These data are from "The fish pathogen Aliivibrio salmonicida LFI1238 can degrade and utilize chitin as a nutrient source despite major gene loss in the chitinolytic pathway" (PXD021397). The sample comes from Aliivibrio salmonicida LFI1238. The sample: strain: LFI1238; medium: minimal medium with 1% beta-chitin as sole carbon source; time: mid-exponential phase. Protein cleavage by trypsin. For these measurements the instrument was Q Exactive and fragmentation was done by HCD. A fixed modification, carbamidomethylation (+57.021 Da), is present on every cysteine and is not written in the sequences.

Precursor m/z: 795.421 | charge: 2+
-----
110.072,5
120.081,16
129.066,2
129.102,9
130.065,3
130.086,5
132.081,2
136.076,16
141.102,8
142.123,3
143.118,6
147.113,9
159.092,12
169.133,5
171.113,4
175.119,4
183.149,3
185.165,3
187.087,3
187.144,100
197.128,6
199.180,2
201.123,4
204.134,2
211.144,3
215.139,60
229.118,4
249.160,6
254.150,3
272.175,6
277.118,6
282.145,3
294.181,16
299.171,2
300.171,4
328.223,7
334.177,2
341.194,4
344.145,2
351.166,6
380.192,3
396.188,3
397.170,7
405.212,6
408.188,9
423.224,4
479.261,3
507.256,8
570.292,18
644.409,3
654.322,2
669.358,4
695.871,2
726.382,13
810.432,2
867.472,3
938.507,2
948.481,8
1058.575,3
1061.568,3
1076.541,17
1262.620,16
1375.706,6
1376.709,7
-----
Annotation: {"y1": 147.113, "y2": 294.181, "y3": 423.224, "y4": 570.292, "y5": 669.358, "y6": 726.382, "y10": 1076.541, "y11": 1262.620, "y12": 1375.706, "b2": 215.139, "b3": 328.223, "y1-H2O": 129.102, "y1-NH3": 130.086, "y3-H2O": 405.212, "b2-H2O": 197.128, "a2": 187.144, "int. GPV": 254.150, "int. LW-CO": 272.175, "int. FE": 277.118, "int. LW": 300.171, "int. N[-17.0265]GPV": 351.166, "imm F": 120.081, "imm W": 159.092, "y12 isotope": 1376.709}
Match: TILWN[-17.0265]GPVGVFEFK
Confidence: 0.70
Not ruled out: none
Neutral mass: 1588.827 Da